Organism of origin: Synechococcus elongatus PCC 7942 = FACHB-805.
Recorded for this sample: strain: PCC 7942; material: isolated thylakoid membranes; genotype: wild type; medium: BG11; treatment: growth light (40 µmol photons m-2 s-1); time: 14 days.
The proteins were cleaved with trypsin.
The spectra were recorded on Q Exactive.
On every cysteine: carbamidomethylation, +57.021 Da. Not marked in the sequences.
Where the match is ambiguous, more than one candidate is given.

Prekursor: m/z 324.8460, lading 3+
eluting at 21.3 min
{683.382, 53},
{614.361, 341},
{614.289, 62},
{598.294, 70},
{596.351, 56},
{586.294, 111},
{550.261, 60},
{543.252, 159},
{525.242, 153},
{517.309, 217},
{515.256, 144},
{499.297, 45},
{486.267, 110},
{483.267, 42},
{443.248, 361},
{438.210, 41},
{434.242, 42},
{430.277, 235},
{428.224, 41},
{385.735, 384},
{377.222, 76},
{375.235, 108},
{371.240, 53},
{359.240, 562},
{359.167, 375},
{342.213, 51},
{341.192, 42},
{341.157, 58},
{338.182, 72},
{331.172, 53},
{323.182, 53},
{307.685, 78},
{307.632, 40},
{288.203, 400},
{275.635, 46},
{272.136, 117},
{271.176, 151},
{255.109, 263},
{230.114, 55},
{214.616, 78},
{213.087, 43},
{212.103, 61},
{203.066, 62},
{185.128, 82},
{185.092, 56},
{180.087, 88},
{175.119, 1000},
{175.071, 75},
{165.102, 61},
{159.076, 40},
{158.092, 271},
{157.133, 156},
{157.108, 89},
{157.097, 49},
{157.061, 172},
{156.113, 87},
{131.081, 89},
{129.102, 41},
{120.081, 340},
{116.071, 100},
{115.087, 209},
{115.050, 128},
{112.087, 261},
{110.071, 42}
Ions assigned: y1+ = 175.119, y2+ = 288.203, y3+ = 359.240, y4+ = 430.277, y5+ = 517.309, y6+ = 614.361, y6++ = 307.685, y7++ = 385.735, y8++ = 443.248, b2+ = 203.066, b3+ = 359.167, b3++ = 180.087, b5+ = 543.252, b6+ = 614.289, y1-H2O+ = 157.108, y1-NH3+ = 158.092, y2-NH3+ = 271.176, y3-NH3+ = 342.213, y5-H2O+ = 499.297, y6-H2O+ = 596.351, y7-NH3++ = 377.222, y8-H2O++ = 434.242, b3-H2O+ = 341.157, b4-H2O+ = 438.210, b5-H2O+ = 525.242, a2+ = 175.071, a3+ = 331.172, a5+ = 515.256, a6+ = 586.294, int. SA-CO = 131.081, int. PS-CO = 157.097, int. AL-CO = 157.133, int. SA = 159.076, int. PS = 185.092, int. AL = 185.128, int. SAA-H2O = 212.103, int. SAA = 230.114, int. DR = 272.136, int. RPS-H2O = 323.182, int. RPS = 341.192, imm(R-NH3) = 112.087
Match: SDRPSAALR [secure, 99%]
Modified residues: none; Chemical formula: C39H69N15O14; Precursor error: +1.4 ppm; From protein: DUF3352 domain-containing protein (Synpcc7942_0614, Q31QM3); Taxon: Synechococcus elongatus; Precursor neutral mass: 971.516 Da; Residues the ladder does not order: none